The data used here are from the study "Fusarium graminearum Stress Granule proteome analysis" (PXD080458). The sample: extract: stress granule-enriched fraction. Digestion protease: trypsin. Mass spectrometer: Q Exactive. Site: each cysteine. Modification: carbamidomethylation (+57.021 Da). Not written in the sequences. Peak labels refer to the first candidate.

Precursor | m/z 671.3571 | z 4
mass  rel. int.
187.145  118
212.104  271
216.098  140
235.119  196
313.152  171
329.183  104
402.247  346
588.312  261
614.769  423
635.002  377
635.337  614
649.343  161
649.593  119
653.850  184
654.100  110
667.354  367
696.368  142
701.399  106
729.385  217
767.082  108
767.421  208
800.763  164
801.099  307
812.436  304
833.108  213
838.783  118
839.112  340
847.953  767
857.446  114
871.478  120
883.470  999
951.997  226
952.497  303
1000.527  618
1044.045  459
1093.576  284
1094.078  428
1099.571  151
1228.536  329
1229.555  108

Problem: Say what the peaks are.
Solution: {"y3 +NLR": 402.247, "y5 +AD": 588.312, "y6 +I": 701.399, "y16^2": 812.436, "y17^2 +A": 847.953, "y18^2 +A": 883.470, "y19^2 +H": 951.997, "y19^3": 635.002, "y20^3 +P": 667.354, "y21^2 +S": 1044.045, "y21^3": 696.368, "y22^2 +V": 1093.576, "y22^3": 729.385, "y23^3 +I": 767.082, "y24^3 +T": 800.763, "y25^3 +N": 838.783, "internal-PN": 212.104, "internal-NT": 216.098, "internal-PH": 235.119, "internal-PNT": 313.152, "internal-NTI": 329.183, "y19^3 M+1": 635.337, "y23^3 M+1": 767.421, "y24^3 M+1": 801.099, "y25^3 M+1": 839.112, "y19^2 M+1": 952.497, "y22^2 M+1": 1094.078}

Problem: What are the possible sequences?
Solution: APNTIVSPHAAGGRPQGAEGLIADNLR [0.99]

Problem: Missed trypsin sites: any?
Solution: No site was missed.

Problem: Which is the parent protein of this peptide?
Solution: D-isomer specific 2-hydroxyacid dehydrogenase NAD-binding domain-containing protein (FUG_LOCUS477726, A0A4E9EI53, Gibberella zeae), residues 319 to 345.

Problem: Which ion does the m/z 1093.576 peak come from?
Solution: The peak at m/z 1093.576 is y22^2: the last 22 residues (VSPHAAGGRPQGAEGLIADNLR), charge 2+.

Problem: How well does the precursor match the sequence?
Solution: A theoretical m/z of 671.3572 puts the error at -0.2 ppm.